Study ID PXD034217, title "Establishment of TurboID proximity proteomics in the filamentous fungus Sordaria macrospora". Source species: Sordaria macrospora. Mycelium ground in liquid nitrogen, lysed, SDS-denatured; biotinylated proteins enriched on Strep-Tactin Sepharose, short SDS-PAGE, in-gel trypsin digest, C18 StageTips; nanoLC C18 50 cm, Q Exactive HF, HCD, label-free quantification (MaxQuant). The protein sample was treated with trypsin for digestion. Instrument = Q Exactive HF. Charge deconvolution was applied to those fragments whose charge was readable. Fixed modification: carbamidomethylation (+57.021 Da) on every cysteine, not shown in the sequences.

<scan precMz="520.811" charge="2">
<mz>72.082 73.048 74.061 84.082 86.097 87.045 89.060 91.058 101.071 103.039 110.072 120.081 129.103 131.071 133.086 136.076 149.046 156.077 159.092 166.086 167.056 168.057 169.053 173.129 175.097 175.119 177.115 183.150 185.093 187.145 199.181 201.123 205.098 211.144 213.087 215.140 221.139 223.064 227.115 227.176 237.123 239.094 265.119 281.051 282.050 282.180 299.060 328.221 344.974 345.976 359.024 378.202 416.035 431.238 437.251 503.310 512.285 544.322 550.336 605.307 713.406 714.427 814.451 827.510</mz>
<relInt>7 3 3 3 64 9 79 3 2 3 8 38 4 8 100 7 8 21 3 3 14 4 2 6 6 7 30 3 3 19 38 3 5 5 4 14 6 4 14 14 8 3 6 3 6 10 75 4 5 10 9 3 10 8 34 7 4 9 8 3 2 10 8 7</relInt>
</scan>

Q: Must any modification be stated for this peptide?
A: No, nothing to report.

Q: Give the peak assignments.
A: 156.077 [y1 +H] | 227.115 [y2 +A] | 437.251 [y4 +PL] | 550.336 [y5 +L] | 713.406 [y6 +Y] | 814.451 [y7 +T] | 227.176 [b2 +LL] | 328.221 [b3 +T] | 199.181 [a2] | 282.180 [PLA internal] | 378.202 [LTY internal] | 74.061 [imm. T] | 86.097 [imm. L/I] | 110.072 [imm. H] | 136.076 [imm. Y]

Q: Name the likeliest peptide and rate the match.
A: {"LLTYLPLAH": "99%"}

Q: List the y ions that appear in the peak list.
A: y1, y2, y4, y5, y6 and y7.

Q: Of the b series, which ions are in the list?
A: b2 and b3.

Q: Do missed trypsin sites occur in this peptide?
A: The peptide contains none.